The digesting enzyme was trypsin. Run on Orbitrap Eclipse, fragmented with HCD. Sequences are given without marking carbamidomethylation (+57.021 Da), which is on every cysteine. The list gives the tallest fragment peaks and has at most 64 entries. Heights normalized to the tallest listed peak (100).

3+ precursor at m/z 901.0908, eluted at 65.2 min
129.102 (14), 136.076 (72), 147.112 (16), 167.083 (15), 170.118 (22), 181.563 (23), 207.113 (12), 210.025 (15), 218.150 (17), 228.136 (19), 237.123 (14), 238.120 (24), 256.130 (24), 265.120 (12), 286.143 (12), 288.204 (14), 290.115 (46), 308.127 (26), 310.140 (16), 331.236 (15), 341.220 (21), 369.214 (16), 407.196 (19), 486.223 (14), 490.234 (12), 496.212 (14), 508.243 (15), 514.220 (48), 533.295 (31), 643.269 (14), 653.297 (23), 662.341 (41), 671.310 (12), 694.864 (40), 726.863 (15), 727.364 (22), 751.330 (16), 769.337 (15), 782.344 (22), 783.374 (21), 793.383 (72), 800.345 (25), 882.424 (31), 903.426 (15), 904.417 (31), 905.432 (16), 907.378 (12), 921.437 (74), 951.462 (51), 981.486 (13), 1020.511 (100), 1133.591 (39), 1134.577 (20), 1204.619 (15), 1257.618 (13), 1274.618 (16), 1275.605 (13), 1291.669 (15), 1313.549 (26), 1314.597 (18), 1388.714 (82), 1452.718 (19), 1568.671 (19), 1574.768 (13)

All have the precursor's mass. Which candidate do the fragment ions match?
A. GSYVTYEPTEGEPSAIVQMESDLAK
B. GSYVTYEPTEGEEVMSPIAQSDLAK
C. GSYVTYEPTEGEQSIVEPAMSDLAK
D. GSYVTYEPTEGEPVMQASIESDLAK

A

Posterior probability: 99%
Fragment ions: y9 1020.511; y13 1388.714; y8 921.437; y7 793.383; Imm-Y 136.076; y18(2+) 951.462; internal PTEGE 514.220; b3-18 290.115; y6 662.341; y13(2+) 694.864; y10 1133.591; y8-17 904.417; y5 533.295; b3 308.127; b12 1313.549; b7 800.345; internal PSA-18 238.120; internal PSA 256.130; b6-18 653.297; b7-18 782.344; internal IVQ 341.220; b4 407.196; b15 1568.671; internal VQ 228.136; y2 218.150; y12-17 1274.618; internal PSAI 369.214; y1 147.112; y8-18 903.426; y11 1204.619; y12 1291.669; b5 508.243; y3 331.236; internal TY-28 237.123; y1-18 129.102; y15 1574.768; internal TY 265.120; b6 671.310; b5-18 490.234